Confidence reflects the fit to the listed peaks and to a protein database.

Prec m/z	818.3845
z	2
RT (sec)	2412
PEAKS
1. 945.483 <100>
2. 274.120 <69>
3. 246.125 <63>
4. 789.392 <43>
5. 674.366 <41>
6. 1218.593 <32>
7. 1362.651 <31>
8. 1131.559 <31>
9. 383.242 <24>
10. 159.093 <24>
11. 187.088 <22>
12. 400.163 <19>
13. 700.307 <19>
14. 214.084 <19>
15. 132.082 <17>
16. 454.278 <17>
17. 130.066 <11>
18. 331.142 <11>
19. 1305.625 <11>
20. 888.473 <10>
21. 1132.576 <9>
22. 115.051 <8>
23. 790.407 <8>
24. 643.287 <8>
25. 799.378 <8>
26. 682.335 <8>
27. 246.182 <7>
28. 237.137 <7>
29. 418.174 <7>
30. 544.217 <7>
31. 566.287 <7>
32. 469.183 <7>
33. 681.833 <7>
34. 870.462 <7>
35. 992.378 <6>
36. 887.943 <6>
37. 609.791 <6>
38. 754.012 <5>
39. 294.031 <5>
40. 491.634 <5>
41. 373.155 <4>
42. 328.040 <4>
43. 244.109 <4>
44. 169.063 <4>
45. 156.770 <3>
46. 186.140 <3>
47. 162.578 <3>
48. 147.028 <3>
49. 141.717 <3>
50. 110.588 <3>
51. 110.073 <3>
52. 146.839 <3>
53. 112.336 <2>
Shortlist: {"SWGSSWGVDGYAHVK": "99%"}
PTMs: none; Molecular formula: C75H102N20O22; Matched intensity: 74%; Backbone bonds with an ion: 11 of 14; Protein's organism: Homo sapiens; Precursor neutral mass: 1634.754 Da
Annotated peaks:
* 246.182 = y(2) +VK
* 383.242 = y(3) +H
* 454.278 = y(4) +A
* 674.366 = y(6) +GY
* 789.392 = y(7) +D
* 888.473 = y(8) +V
* 945.483 = y(9) +G
* 1131.559 = y(10) +W
* 566.287 = y(10)++
* 1218.593 = y(11) +S
* 1305.625 = y(12) +S
* 1362.651 = y(13) +G
* 681.833 = y(13)++
* 274.120 = b(2) +SW
* 331.142 = b(3) +G
* 418.174 = b(4) +S
* 870.462 = y(8)-H2O
* 400.163 = b(4)-H2O
* 246.125 = a(2)
* 237.137 = HV internal
* 244.109 = WG internal
* 110.073 = immonium H
* 159.093 = immonium W
* 682.335 = y(13)++ iso1

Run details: This sample is of Homo sapiens origin. Fragmentation type: HCD.